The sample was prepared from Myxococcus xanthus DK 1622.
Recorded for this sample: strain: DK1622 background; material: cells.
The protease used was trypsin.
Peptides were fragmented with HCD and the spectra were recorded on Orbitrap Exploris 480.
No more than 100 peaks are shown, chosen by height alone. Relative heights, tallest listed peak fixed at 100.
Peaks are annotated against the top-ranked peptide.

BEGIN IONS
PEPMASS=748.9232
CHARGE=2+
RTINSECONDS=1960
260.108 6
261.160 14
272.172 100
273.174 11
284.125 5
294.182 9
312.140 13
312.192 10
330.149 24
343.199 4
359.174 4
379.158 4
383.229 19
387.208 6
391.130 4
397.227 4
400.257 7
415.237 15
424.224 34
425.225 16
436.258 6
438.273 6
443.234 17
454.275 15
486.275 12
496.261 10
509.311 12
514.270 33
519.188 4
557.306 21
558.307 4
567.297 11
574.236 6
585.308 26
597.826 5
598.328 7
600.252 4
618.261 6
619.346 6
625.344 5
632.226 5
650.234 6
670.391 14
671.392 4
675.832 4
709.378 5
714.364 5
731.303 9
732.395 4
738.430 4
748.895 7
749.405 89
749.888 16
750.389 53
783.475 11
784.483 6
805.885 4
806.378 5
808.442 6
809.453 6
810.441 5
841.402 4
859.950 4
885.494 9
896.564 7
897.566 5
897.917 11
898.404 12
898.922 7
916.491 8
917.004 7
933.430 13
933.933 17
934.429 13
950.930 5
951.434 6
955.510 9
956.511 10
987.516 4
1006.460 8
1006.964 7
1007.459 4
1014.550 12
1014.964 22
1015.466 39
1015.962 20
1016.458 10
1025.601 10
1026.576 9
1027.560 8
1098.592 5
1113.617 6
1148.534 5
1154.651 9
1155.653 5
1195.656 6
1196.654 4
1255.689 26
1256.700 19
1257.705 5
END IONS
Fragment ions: 272.17 [y2 +PR] | 387.21 [y3 +D] | 486.28 [y4 +V] | 557.31 [y5 +A] | 670.39 [y6 +L] | 783.48 [y7 +L] | 896.56 [y8 +L] | 1025.60 [y9 +E] | 1154.65 [y10 +E] | 1255.69 [y11 +T] | 343.20 [b3 +LQT] | 714.36 [b6 +EEL] | 383.23 [y7-H2O++] | 619.35 [y11-H2O++] | 810.44 [b7-NH3] | 273.17 [y2 iso1] | 558.31 [y5 iso1] | 671.39 [y6 iso1] | 784.48 [y7 iso1] | 897.57 [y8 iso1] | 1155.65 [y10 iso1] | 1256.70 [y11 iso1] | 1257.71 [y11 iso2]
Possible identities:
* LQTEELLLAVDPR (secure)
PTMs: none; Formula: C66H113N17O22; Calculated monoisotopic mass: 1495.8246 Da; Precursor mass error: +4.8 ppm; Intensity explained: 27%; Source protein: Dipeptidyl peptidase IV (dpp4, Q1DEY9); Taxon: Myxococcus xanthus